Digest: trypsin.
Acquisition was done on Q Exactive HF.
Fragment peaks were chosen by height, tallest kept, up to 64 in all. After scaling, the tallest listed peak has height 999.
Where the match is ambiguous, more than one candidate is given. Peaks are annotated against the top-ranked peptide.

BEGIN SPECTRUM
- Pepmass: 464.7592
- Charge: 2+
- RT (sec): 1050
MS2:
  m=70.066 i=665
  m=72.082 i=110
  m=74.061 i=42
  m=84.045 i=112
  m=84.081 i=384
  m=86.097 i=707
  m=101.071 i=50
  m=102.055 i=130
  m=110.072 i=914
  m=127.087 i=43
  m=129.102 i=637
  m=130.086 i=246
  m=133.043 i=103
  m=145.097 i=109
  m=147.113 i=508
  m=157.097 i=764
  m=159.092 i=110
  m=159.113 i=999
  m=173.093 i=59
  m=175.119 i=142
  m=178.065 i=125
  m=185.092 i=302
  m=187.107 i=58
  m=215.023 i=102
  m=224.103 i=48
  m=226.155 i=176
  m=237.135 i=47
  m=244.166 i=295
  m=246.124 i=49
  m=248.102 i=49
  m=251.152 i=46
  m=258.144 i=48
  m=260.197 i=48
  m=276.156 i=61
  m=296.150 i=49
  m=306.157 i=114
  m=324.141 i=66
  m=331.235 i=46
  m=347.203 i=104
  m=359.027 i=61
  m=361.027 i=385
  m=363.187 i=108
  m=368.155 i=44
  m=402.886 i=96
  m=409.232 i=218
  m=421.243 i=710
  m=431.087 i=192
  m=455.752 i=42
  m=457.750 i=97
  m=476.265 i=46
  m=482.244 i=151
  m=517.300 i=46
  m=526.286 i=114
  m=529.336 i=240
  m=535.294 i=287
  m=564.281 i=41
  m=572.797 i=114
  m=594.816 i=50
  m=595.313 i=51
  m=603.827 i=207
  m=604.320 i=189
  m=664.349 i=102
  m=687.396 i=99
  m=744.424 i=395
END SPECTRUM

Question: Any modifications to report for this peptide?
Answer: No, none to report.

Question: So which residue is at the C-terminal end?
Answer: Lysine (K)

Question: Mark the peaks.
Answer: a2 157.097 | y9(2+) 421.243 | imm L/I 86.097 | imm P 70.066 | y1-18 129.102 | y1 147.113 | y8 744.424 | imm K-17 84.081 | b2 185.092 | y1-17 130.086 | y5 529.336 | y2 260.197 | b3-18 224.103 | y3 331.235 | imm T 74.061 | prec-18(2+) 455.752

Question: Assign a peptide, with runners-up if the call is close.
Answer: SPGGTPTAIK - high, 99%